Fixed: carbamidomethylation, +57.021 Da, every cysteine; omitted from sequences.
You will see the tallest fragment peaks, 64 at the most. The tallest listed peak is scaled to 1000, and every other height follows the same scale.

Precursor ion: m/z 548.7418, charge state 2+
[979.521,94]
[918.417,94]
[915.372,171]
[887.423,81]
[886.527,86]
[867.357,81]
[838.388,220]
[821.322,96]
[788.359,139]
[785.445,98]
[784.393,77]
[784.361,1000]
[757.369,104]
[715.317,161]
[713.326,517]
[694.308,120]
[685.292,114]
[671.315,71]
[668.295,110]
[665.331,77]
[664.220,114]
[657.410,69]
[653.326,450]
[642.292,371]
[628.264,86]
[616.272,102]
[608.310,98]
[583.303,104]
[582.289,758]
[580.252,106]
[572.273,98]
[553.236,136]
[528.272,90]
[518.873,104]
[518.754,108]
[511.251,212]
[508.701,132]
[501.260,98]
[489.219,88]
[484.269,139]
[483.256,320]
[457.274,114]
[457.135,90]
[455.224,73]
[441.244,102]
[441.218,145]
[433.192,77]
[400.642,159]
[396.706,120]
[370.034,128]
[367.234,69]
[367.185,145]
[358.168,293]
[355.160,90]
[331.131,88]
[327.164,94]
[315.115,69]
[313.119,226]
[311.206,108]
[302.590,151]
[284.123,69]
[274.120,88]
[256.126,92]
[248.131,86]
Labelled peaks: 313.119 -> y2, 685.292 -> y6, 284.123 -> b3, 355.160 -> b4, 511.251 -> b6, 582.289 -> b7, 713.326 -> b8, 784.361 -> b9, 256.126 -> a3, 327.164 -> a4, 483.256 -> a6, 274.120 -> internal AMA
Match: APDAGVAMAMY (very high)
Monoisotopic mass: 1095.4729 Da; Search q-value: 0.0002; From protein: Isocitrate dehydrogenase [NADP] (CCNA_02607, A0A0H3C9I5); Residues: 171-181; Organism: Caulobacter vibrioides; Order not shown by the fragments: A1-D3, M10-Y11

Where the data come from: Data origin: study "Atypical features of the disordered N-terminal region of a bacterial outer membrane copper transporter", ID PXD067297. The origin of the sample is Caulobacter vibrioides NA1000. Recorded for this sample: strain: NA1000; medium: PYE. Digested with trypsin. Spectrometer: timsTOF Pro.